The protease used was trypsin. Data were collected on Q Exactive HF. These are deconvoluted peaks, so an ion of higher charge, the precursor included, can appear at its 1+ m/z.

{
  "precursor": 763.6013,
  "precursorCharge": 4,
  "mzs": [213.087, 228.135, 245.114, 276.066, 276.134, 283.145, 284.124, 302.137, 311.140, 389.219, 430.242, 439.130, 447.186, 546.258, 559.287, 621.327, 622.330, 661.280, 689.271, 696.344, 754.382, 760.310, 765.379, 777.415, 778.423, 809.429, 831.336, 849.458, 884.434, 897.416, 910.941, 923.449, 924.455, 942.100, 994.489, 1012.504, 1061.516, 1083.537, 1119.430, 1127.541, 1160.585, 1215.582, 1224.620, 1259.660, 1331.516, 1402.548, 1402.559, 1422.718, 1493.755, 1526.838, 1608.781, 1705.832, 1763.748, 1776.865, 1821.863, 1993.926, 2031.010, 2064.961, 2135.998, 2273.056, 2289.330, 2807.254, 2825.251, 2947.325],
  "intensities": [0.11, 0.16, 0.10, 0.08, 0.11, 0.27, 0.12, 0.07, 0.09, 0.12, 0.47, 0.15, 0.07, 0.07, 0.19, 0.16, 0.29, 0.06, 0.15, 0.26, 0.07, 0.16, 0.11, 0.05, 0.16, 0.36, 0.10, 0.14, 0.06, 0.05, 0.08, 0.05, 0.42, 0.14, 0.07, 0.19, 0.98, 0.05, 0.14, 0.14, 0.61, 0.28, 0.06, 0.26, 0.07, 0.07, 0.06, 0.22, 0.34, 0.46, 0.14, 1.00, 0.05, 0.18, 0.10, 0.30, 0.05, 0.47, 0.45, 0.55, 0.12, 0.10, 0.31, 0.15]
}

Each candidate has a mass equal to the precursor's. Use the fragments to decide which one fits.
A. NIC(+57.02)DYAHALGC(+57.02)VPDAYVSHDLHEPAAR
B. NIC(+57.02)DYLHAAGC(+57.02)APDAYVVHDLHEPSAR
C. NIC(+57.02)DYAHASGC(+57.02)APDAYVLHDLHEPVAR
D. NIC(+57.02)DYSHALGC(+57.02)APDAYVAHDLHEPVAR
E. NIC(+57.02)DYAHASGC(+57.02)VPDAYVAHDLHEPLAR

B fits best. b and y ions matched to peaks: 4 for A, 19 for B, 2 for C, 3 for D and 2 for E.

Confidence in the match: confident, 99%
Annotated peaks: 213.09 [internal PD] | 228.14 [b2] | 276.07 [internal C(+57.02)D] | 284.12 [internal APD] | 430.24 [y4] | 439.13 [internal C(+57.02)DY] | 447.19 [internal PDAY] | 546.26 [internal PDAYV] | 559.29 [y5] | 621.33 [y11-H2O^2] | 696.34 [y6] | 809.43 [y7] | 924.46 [y8] | 942.10 [y25^3] | 1061.52 [y9] | 1160.59 [y10] | 1259.66 [y11] | 1422.72 [y12] | 1493.76 [y13] | 1608.78 [y14] | 1705.83 [y15] | 1776.87 [y16] | 1993.93 [y18] | 2064.96 [y19] | 2136.00 [y20] | 2273.06 [y21] | 2807.25 [y25-NH3]